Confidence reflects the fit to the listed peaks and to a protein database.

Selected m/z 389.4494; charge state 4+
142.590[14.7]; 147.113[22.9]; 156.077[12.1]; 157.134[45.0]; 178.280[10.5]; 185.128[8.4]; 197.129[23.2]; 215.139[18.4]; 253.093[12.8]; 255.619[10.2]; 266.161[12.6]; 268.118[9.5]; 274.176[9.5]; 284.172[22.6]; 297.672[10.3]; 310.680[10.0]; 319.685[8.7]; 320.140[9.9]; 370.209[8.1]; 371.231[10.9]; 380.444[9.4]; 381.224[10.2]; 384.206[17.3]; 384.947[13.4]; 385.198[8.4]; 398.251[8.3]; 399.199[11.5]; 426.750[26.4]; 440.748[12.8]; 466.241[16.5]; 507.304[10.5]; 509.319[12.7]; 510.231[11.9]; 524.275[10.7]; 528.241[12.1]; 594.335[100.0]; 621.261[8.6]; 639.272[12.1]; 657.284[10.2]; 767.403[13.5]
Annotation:
  147.113 y1 +K
  284.172 y2 +H
  142.590 y2²⁺
  399.199 y3 +D
  528.241 y4 +E
  657.284 y5 +E
  266.161 y2-H2O
  510.231 y4-H2O
  255.619 y4-H2O²⁺
  639.272 y5-H2O
  320.140 y5-H2O²⁺
  381.224 b3-H2O
  509.319 b4-H2O
  319.685 b5-H2O²⁺
  767.403 b6-H2O
  384.206 b6-H2O²⁺
  440.748 b7-H2O²⁺
  215.139 a2
  384.947 prec-H2O⁴⁺
  253.093 int. DH
  385.198 prec-H2O⁴⁺+i
Assignment: EIRKEELEEDHK
Confidence in the match: strong, 90%
Modified residues: none; Calculated mass: 1553.7686 Da; Intensity explained: 44%; Backbone bonds with an ion: 5 of 11; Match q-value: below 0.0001; Precursor neutral mass: 1553.768 Da; Residues the ladder does not order: E1-L7

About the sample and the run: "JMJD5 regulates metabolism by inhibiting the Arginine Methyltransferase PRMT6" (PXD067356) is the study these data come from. The study's record names Homo sapiens and Mus musculus. The sample: genotype: JMJD5 wild type. The digestion used trypsin. Instrument and fragmentation method: Orbitrap Fusion Lumos, HCD.